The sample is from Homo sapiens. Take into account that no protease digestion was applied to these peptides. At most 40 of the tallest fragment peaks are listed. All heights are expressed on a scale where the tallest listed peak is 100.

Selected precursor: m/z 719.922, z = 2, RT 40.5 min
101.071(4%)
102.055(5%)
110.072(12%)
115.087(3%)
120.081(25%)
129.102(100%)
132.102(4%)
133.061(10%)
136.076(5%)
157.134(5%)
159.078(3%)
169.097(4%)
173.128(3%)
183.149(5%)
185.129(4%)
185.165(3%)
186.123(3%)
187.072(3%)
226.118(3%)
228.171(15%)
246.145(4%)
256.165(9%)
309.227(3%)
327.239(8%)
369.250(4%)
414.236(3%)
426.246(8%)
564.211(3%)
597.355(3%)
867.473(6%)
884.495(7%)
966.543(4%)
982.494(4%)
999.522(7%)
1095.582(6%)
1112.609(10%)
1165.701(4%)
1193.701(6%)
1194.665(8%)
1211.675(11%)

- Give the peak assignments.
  [(133.061, "y1 +N"), (246.145, "y2 +I"), (414.236, "y4 +PA"), (884.495, "y9"), (999.522, "y10 +D"), (1112.609, "y11 +L"), (1211.675, "y12 +V"), (228.171, "b2 +VK"), (327.239, "b3 +V"), (1193.701, "b12"), (597.355, "b12++"), (867.473, "y9-NH3"), (982.494, "y10-NH3"), (1095.582, "y11-NH3"), (309.227, "b3-H2O"), (1165.701, "a12")]

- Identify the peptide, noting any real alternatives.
  VKVLDAVRGSPAIN
Assignment confidence: 99%

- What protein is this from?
  Transthyretin (TTR, P02766), residues 34 to 47.

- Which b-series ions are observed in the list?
  b2, b3 and b12.